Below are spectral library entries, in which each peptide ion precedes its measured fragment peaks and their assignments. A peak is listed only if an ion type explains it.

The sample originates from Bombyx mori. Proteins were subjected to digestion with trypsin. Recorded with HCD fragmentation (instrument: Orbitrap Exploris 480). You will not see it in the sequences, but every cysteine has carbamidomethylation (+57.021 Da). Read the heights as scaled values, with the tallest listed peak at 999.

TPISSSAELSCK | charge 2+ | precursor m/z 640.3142
1178.582 : 37 "y11", 1081.518 : 332 "y10",
1063.515 : 34 "y10-H2O", 968.437 : 999 "y9",
950.430 : 101 "y9-H2O", 881.406 : 309 "y8",
794.372 : 185 "y7", 773.367 : 52 "b8",
707.336 : 116 "y6", 636.305 : 126 "y5",
631.800 : 54 "parent-NH3^2", 631.313 : 33 "parent-H2O^2",
589.790 : 134 "y11^2", 580.785 : 43 "y11-H2O^2",
507.259 : 204 "y4", 468.240 : 34 "b5-H2O",
399.227 : 74 "b4", 394.174 : 382 "y3",
312.193 : 190 "b3", 307.144 : 237 "y2",
298.177 : 68 "internal PIS", 294.183 : 70 "b3-H2O",
289.133 : 42 "y2-H2O", 280.168 : 48 "internal PIS-H2O",
248.071 : 48 "internal SC", 211.145 : 211 "internal PI",
201.124 : 86 "internal IS", 199.108 : 511 "b2",
183.149 : 553 "internal PI-CO", 181.097 : 39 "b2-H2O",
173.128 : 104 "internal IS-CO", 171.113 : 538 "a2",
147.113 : 355 "y1", 133.043 : 103 "immonium C(cam)"
Match confidence: near certain, 99%